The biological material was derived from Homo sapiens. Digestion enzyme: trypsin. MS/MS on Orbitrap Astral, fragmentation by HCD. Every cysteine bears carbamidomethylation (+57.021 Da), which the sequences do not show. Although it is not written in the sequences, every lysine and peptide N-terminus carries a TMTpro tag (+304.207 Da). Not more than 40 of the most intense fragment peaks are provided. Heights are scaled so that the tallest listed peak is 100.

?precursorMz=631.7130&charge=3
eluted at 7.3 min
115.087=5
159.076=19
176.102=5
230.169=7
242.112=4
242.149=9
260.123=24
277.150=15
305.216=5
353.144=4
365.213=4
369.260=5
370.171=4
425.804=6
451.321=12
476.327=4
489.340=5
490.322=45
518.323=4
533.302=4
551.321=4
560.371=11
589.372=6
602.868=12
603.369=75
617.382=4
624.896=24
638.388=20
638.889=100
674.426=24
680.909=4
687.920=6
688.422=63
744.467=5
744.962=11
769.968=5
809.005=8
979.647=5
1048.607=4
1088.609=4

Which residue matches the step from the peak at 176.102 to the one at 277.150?
Taking the difference yields 101.048, in agreement with threonine (T), residue mass 101.048.

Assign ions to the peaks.
176.102  y1 +R[+0.9840]
277.150  y2 +T
369.260  b1^2+ +K
425.804  b2^2+ +I
979.647  b3 +E
490.322  b3^2+
603.369  b5^2+ +PE
638.889  b6^2+ +A
688.422  b7^2+ +V
744.962  b8^2+ +L
159.076  y1-NH3
260.123  y2-NH3
242.149  int(LQ)

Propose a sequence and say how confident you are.
1) KIEPEAVLQTR[+0.9840] | 0.90

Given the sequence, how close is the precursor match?
The error is -3.0 ppm, given a calculated m/z of 631.7149.

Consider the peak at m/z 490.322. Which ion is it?
The peak at m/z 490.322 comes from b3^2+, that is, the first 3 residues (KIE), charge 2+.